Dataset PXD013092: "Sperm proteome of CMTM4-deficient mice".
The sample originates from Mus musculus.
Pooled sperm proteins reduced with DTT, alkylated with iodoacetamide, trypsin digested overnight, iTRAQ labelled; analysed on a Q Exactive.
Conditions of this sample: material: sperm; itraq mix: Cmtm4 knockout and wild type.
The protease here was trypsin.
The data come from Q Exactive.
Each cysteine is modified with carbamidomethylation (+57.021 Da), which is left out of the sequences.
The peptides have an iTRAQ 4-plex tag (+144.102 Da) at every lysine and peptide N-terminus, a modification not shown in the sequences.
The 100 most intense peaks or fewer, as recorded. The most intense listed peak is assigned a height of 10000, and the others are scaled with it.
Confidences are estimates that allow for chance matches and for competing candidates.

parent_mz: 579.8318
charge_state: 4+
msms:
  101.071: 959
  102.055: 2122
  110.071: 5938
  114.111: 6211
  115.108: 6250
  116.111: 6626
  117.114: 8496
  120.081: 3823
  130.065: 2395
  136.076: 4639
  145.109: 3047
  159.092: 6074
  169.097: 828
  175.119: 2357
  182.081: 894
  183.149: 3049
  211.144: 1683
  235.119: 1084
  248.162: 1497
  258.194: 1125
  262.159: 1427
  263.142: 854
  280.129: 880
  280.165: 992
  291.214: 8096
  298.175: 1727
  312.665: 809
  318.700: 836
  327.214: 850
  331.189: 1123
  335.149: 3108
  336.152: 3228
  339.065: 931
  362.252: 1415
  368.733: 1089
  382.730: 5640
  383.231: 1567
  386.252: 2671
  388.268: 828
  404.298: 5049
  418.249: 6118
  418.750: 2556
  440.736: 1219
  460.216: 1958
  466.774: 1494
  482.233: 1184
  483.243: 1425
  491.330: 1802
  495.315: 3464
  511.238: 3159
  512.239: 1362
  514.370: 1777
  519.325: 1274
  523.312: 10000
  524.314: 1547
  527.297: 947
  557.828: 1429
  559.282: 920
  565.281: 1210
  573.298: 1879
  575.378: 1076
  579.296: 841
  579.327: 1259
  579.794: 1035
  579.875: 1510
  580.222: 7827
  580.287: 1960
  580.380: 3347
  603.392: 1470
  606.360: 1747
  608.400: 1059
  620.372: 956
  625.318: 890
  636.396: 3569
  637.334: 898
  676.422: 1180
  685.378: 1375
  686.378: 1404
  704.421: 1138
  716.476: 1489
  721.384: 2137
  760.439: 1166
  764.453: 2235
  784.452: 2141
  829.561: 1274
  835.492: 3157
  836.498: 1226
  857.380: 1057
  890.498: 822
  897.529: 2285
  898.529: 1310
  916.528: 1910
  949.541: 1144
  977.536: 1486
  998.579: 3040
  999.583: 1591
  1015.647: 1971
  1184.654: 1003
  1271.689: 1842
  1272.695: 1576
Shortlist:
1. LQHIQAPLSWTLVRPHIY	firm, 99%
PTMs: only the fixed ones | Molecular formula: C107[13C]3H170N29[15N]O25 | Calculated monoisotopic mass: 2315.3024 Da | Neutral mass: 2315.298 Da | Cleavage: one end was not made by the enzyme | Order not shown by the fragments: R14-I17
Marked peaks: 101.071 -> imm Q; 110.071 -> imm H; 114.111 -> reporter ion; 115.108 -> reporter ion; 116.111 -> reporter ion; 117.114 -> reporter ion; 136.076 -> imm Y; 145.109 -> whole tag; 159.092 -> imm W; 182.081 -> y1+; 258.194 -> b1+; 262.159 -> b3++; 280.165 -> internal PLS-H2O; 298.175 -> internal PLS; 318.700 -> b4++; 382.730 -> b5++; 383.231 -> b5++ iso1; 386.252 -> b2+; 418.249 -> b6++; 418.750 -> b6++ iso1; 466.774 -> b7++; 495.315 -> a3+; 523.312 -> b3+; 524.314 -> b3+ iso1; 557.828 -> b9-H2O++; 608.400 -> a4+; 636.396 -> b4+; 685.378 -> y5+; 764.453 -> b5+; 784.452 -> y6+; 835.492 -> b6+; 836.498 -> b6+ iso1; 897.529 -> y7+; 898.529 -> y7+ iso1; 998.579 -> y8+; 999.583 -> y8+ iso1; 1184.654 -> y9+; 1271.689 -> y10+; 1272.695 -> y10+ iso1